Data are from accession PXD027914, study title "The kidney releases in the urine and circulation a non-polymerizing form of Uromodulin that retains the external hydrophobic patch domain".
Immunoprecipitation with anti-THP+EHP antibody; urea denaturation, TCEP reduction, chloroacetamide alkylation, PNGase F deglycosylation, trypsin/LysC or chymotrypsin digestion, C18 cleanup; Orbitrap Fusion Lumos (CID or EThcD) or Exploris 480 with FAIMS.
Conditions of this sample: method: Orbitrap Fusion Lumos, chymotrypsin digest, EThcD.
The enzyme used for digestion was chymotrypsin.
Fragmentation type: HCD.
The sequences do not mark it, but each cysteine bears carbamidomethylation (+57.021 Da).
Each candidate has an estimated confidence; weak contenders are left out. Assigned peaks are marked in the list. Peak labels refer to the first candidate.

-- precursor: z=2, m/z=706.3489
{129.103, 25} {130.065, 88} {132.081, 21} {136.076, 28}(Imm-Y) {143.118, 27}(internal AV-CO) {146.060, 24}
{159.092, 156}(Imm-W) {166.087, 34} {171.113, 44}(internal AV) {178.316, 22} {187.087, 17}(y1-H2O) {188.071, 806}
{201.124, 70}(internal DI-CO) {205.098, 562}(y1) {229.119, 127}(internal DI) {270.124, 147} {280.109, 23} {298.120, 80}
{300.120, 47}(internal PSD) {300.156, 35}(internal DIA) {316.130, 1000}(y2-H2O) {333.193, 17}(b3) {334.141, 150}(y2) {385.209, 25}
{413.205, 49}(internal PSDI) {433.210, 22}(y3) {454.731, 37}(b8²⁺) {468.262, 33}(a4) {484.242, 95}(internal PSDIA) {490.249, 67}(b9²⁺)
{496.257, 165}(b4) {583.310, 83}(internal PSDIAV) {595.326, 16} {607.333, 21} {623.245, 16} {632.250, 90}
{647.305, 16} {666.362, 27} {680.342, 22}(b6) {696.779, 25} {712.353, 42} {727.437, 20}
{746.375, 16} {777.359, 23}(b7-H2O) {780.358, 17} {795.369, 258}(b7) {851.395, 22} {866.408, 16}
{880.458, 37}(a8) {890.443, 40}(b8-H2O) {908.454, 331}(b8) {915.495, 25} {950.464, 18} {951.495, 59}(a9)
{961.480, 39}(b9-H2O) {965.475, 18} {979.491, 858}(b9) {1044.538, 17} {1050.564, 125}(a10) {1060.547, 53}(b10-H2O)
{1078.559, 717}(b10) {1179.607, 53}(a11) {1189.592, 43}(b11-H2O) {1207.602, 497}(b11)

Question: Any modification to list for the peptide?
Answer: No, there is none to report.

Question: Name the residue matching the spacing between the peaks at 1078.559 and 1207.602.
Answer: The gap is 129.043, which matches glutamate (E), residue mass 129.043.

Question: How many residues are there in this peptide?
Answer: Residue count: 12.

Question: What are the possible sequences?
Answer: KGFYPSDIAVEW [firm]

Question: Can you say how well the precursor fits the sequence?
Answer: The computed m/z is 706.3483; the error is therefore +0.9 ppm.

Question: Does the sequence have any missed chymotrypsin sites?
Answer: 1 (after F3).

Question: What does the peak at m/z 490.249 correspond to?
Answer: The annotation at m/z 490.249 is b9²⁺, which stands for the first 9 residues (KGFYPSDIA), charge 2+.

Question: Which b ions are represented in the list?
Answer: b3, b4, b6, b7, b8, b9, b10 and b11.